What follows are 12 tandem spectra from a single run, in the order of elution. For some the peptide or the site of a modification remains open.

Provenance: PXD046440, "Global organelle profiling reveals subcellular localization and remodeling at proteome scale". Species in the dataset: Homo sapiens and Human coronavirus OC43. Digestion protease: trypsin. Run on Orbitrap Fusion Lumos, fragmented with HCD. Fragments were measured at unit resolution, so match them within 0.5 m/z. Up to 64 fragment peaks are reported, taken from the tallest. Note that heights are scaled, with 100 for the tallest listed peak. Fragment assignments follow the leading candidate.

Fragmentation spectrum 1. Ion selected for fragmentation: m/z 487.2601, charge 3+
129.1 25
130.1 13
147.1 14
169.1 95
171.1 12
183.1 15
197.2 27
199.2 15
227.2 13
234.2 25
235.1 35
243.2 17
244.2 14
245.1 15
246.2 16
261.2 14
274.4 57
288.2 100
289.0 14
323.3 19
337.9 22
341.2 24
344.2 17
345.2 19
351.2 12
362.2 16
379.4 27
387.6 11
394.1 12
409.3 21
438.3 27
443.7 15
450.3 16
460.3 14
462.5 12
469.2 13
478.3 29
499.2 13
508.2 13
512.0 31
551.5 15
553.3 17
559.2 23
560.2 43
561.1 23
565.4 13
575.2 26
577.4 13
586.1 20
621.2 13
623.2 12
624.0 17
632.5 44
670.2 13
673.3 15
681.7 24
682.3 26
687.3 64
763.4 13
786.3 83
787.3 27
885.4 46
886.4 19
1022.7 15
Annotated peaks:
- 129.1: y1-H2O+
- 147.1: y1+
- 169.1: a2+
- 197.2: b2+
- 234.2: y2+
- 288.2: b6++
- 337.9: b7++
- 341.2: b4+
- 344.2: y6++ or y3-H2O+
- 362.2: y3+
- 387.6: b8++
- 438.3: b5+
- 443.7: y8++
- 499.2: y4+
- 512.0: y9++
- 560.2: y10++
- 575.2: b6+
- 586.1: y5+
- 632.5: y12++
- 670.2: y6-NH3+
- 682.3: y13++
- 687.3: y6+
- 786.3: y7+
- 787.3: y7+ 13C
- 885.4: y8+
- 886.4: y8+ 13C
- 1022.7: y9+
Candidate: PVGSPHVVTSHQSK
Assignment confidence: 0.99
PTMs: none
Formula: C63H102N20O20
Intensity explained: 57%
Order not fixed by the main ion series: G3-S4

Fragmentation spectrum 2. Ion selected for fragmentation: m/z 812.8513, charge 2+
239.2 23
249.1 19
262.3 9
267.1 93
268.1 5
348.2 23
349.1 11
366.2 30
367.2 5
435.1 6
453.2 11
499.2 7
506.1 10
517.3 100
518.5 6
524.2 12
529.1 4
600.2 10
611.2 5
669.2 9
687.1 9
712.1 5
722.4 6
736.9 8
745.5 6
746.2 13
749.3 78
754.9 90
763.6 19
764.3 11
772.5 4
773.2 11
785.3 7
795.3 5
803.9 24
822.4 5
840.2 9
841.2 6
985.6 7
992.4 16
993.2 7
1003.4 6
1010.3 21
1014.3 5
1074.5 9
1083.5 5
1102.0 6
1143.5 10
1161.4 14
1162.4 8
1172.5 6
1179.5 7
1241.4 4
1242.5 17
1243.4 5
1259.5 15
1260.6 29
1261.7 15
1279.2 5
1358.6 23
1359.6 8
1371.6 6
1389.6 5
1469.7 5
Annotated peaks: none made
Candidate: no peptide assigned

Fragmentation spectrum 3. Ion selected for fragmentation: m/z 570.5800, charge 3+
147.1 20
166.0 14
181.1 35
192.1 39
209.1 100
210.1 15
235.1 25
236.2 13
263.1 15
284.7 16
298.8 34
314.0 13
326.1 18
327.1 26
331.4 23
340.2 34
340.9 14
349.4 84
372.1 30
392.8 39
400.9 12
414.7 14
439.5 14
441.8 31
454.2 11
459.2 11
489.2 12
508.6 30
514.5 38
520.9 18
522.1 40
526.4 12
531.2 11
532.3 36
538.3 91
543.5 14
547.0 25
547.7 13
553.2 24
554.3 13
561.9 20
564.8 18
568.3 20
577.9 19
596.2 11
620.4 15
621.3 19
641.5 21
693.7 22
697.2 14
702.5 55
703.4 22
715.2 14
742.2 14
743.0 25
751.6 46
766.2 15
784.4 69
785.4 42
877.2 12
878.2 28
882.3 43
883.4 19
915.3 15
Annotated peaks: none made
Candidate: no reliable match

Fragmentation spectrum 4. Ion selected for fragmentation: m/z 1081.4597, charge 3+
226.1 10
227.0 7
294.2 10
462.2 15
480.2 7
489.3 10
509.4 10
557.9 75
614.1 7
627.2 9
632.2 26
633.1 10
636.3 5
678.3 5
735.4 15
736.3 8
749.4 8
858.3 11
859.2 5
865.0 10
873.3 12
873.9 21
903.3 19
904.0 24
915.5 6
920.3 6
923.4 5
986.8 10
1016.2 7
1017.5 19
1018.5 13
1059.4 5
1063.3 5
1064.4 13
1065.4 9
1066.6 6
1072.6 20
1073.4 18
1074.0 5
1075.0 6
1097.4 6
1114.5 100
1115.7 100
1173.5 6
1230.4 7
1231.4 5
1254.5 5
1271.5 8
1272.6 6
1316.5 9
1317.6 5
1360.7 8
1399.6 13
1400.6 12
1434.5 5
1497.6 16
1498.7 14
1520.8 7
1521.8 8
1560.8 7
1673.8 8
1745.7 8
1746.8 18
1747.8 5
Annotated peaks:
- 294.2: b2+
- 509.4: y10++
- 557.9: y11++
- 735.4: y7+
- 736.3: y7+ 13C
- 873.3: y17++
- 920.3: y9+
- 923.4: b7+
- 986.8: y19++
- 1016.2: b18-H3PO4++
- 1017.5: y10+
- 1018.5: y10+ 13C
- 1064.4: b19-H3PO4++
- 1066.6: y20++
- 1114.5: y11+
- 1173.5: b10-H3PO4+
- 1271.5: b10+
- 1272.6: b10+ 13C
- 1316.5: y13+
- 1317.6: y13+ 13C
- 1399.6: b12-H3PO4+
- 1400.6: b12-H3PO4+ 13C
- 1497.6: b12+
- 1498.7: b12+ 13C
- 1520.8: y15+
- 1745.7: y17+
Candidate: RHSVS(ph)EM(ox)TSC(cam)PEPQGFSDPPGQGPTGTFR
Assignment confidence: 0.40
Not ruled out: RHS(ph)VSEM(ox)TSC(cam)PEPQGFSDPPGQGPTGTFR 0.35; RHSVSEM(ox)TS(ph)C(cam)PEPQGFSDPPGQGPTGTFR 0.05
The doubt is over which residue is modified.

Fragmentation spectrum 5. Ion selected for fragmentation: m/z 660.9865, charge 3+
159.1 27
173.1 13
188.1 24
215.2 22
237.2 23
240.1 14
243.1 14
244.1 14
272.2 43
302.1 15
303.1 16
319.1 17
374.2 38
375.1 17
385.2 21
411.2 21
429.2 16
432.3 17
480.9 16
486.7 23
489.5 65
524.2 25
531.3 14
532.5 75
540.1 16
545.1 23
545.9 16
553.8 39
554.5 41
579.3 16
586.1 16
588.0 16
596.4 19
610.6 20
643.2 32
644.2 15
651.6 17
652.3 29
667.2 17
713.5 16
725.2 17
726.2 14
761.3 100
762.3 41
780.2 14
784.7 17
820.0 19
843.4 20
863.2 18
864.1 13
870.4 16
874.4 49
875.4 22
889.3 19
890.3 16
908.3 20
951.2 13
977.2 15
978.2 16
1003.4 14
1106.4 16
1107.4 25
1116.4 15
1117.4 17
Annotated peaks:
- 237.2: b2+
- 272.2: y2+
- 374.2: b3+
- 385.2: y3+
- 432.3: b7++
- 480.9: b8-H2O++
- 489.5: b8++
- 532.5: y4+
- 554.5: b9++
- 586.1: b5+
- 725.2: b12++
- 761.3: y6+
- 762.3: y6+ 13C
- 863.2: b7+
- 874.4: y7+
- 875.4: y7+ 13C
- 1003.4: y8+
- 1107.4: b9+
Candidate: VHHPDYNN(deam)ELTQFLPR
Assignment confidence: 0.45
Not ruled out: VHHPDYN(deam)NELTQFLPR 0.25; VHHPDYNNELTQ(deam)FLPR 0.20; VHHPDYNNELTQFLPR as its M+1 isotope 0.05

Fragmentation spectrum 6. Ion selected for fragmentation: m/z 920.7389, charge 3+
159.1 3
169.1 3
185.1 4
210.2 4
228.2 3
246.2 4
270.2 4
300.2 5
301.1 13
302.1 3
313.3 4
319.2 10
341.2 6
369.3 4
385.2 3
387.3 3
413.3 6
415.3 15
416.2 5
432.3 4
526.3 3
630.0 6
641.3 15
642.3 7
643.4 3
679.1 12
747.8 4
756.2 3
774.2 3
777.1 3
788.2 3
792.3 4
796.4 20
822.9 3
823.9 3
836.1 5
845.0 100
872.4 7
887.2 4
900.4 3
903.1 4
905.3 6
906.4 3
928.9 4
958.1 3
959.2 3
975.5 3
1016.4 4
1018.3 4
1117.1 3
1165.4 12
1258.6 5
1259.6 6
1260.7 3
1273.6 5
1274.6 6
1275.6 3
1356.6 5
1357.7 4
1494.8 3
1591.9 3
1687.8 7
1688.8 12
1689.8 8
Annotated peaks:
- 185.1: b2-H2O+
- 228.2: y2-H2O+
- 246.2: y2+
- 319.2: a4+
- 387.3: y7-H3PO4++
- 630.0: y12-H3PO4++
- 641.3: y5+
- 642.3: y5+ 13C
- 679.1: y12++
- 792.3: b9+
- 822.9: y16-H3PO4++
- 905.3: b10+
- 906.4: b10+ 13C
- 975.5: y9-H3PO4+
- 1259.6: y11+
- 1260.7: y11+ 13C
- 1356.6: y12+
- 1357.7: y12+ 13C
- 1687.8: b18+
Candidate: DSGSDTASAIIPSTTPSVDSDDES(ph)VVK
Assignment confidence: 0.45
Not ruled out: DSGSDTASAIIPSTTPSVDS(ph)DDESVVK 0.30
The doubt is over which residue is modified.

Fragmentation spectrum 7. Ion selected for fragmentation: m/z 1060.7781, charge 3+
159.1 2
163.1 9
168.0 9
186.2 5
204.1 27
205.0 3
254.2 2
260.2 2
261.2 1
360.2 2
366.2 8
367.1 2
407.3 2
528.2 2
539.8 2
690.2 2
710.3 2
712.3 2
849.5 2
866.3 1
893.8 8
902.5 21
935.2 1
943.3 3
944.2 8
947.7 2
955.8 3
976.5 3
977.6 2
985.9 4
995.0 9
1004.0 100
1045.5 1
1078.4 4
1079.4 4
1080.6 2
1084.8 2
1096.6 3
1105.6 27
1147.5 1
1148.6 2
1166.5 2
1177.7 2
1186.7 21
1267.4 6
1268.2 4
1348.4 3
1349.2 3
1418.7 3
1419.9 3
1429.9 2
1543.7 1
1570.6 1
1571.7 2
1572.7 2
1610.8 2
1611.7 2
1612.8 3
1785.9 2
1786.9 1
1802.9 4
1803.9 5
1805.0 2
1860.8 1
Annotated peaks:
- 204.1: y3++
- 407.3: y3+
- 1078.4: y9+
- 1570.6: b12+
- 1610.8: y15+
Candidate: (cam)-TRDGSDYEGWC(cam)WPGSAGYPDFTNPTMR
Assignment confidence: 0.35

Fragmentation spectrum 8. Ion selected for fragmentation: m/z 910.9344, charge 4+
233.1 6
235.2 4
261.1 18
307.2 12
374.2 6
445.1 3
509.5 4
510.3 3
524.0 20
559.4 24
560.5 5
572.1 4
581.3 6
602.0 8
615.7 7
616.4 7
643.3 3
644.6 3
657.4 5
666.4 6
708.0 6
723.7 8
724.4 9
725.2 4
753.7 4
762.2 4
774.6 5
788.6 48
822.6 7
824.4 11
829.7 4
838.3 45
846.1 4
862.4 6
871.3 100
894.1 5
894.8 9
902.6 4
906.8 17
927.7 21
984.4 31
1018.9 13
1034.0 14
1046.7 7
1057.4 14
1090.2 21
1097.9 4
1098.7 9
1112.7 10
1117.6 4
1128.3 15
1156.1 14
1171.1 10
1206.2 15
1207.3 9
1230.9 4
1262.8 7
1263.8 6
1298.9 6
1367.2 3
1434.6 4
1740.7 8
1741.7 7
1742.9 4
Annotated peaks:
- 233.1: a2+
- 261.1: b2+
- 307.2: y2+
- 374.2: b3+
- 524.0: b9++
- 559.4: b10++ or b15+++
- 615.7: b11++
- 666.4: b12++
- 762.2: y6+
- 788.6: b14++
- 838.3: b15++
- 871.3: y14++
- 894.8: b16++
- 906.8: p-H2O++++
- 927.7: y15++
- 984.4: y16++
- 1018.9: y26+++
- 1090.2: y28+++
- 1097.9: y18++
- 1117.6: b10+
- 1206.2: y20++
- 1230.9: b11+
- 1262.8: y21++
- 1740.7: y14+
- 1741.7: y14+ 13C
Candidate: MEIVDHALHALTDEVIIPHSGWEREPNEDC(cam)K
Assignment confidence: 0.99
PTMs: carbamidomethylation on C30
Formula: C157H242N44O52S2
Intensity explained: 64%
Order not fixed by the main ion series: M1-E2, V4-D5, H6-H9, P18-E25, P26-D29, C30-K31

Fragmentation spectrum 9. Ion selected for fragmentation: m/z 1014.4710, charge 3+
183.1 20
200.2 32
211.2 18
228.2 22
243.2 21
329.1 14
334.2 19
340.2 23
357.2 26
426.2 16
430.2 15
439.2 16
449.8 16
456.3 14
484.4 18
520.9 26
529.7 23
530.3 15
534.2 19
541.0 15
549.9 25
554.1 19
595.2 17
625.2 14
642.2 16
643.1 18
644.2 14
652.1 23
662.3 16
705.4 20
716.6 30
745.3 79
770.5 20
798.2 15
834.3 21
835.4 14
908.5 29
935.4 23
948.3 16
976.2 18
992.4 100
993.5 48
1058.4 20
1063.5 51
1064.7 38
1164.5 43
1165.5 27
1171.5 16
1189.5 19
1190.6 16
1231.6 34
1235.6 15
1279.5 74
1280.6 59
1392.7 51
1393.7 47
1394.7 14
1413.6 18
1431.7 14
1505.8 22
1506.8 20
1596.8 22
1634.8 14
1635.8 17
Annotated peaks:
- 200.2: a2+
- 211.2: b2-NH3+
- 228.2: b2+
- 329.1: a3+
- 340.2: b3-NH3+
- 357.2: b3+
- 439.2: b4-NH3+
- 456.3: b4+
- 520.9: y8++
- 642.2: b6+
- 770.5: b7+
- 992.4: y17++
- 1058.4: b9+
- 1063.5: y18-H2O++
- 1171.5: b10-H2O+ or b21-H2O++
- 1189.5: b10+
- 1190.6: b10+ 13C
- 1413.6: b12-H2O+
- 1431.7: b12+
Candidate: QVEVDAQQC(cam)MLEILDTAGTEQFTAM(cam)R
Assignment confidence: 0.15
Not ruled out: QVEVDAQQC(cam)MLEILD(cam)TAGTEQFTAMR 0.10; QVEVDAQQC(cam)MLEILDTAGTE(cam)QFTAMR 0.10
The doubt is over which residue is modified.

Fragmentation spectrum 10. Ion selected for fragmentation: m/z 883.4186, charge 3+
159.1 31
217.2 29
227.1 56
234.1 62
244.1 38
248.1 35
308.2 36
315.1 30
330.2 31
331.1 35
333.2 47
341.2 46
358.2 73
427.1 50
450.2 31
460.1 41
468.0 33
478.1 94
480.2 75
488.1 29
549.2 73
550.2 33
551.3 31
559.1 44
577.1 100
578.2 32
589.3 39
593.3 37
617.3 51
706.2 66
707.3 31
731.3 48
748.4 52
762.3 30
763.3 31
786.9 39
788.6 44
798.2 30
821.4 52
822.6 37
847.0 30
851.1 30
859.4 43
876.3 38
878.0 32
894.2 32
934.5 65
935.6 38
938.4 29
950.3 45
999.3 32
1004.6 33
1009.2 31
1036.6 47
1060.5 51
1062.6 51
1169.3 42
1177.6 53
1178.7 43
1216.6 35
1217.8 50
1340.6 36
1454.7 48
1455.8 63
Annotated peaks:
- 217.2: y2-NH3+
- 234.1: y2+
- 248.1: b2+
- 331.1: b3-H2O+
- 333.2: y3+
- 460.1: b4-H2O+
- 478.1: b4+
- 480.2: y4+
- 577.1: b5+
- 578.2: b5+ 13C
- 593.3: y5+
- 821.4: y7+
- 934.5: y8+
- 935.6: y8+ 13C
- 1062.6: y9+
- 1177.6: y10+
- 1178.7: y10+ 13C
- 1340.6: y11+
- 1454.7: y12+
Candidate: C(cam)STEVPLM(ox)C(cam)VNYDQLDLLFVSK as its M+1 isotope
Assignment confidence: 0.95
PTMs: carbamidomethylation on C1, oxidation on M8 and carbamidomethylation on C9
Formula: C115H183N27O38S3
Intensity explained: 35%
Order not fixed by the main ion series: C1-S2, T3-E4, P6-V10, D16-L17, S21-K22

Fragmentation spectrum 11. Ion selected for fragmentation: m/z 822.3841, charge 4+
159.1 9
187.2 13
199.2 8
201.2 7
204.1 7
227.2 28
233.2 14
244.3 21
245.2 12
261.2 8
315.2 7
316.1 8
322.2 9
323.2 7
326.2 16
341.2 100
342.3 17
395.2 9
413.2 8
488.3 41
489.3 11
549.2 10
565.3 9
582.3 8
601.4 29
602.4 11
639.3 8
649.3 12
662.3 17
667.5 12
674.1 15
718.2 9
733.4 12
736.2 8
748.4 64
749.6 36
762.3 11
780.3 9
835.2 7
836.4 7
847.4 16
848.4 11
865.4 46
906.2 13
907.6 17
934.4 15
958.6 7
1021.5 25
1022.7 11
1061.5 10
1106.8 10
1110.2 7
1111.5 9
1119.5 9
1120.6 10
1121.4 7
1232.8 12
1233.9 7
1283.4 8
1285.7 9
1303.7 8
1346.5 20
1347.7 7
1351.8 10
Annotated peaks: none made
Candidate: none found

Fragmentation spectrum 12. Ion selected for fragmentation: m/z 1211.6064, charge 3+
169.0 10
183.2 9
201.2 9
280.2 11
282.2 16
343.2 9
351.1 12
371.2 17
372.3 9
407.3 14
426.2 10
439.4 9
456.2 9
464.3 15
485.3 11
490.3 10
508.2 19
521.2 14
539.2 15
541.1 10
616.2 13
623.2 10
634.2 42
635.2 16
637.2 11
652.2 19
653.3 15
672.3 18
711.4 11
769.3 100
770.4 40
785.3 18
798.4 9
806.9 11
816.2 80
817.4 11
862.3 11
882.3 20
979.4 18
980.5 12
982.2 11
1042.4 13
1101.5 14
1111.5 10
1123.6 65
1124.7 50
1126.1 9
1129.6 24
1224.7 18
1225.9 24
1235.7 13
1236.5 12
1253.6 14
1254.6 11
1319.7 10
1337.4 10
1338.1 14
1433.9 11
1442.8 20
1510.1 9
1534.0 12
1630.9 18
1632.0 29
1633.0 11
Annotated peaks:
- 343.2: y4-NH3+
- 371.2: b4-H2O+
- 485.3: y10++
- 539.2: b6-H2O+
- 672.3: y7+
- 769.3: y8+
- 770.4: y8+ 13C
- 816.2: y17++
- 882.3: y9+
- 1123.6: y12+
- 1124.7: y12+ 13C
- 1224.7: y13+
- 1433.9: y28++
- 1534.0: y16+
- 1630.9: y17+
Candidate: TSSLPAIPNPFPELC(cam)GPGS(ph)PPVLTPGSLPPSQAAAK
Assignment confidence: 0.75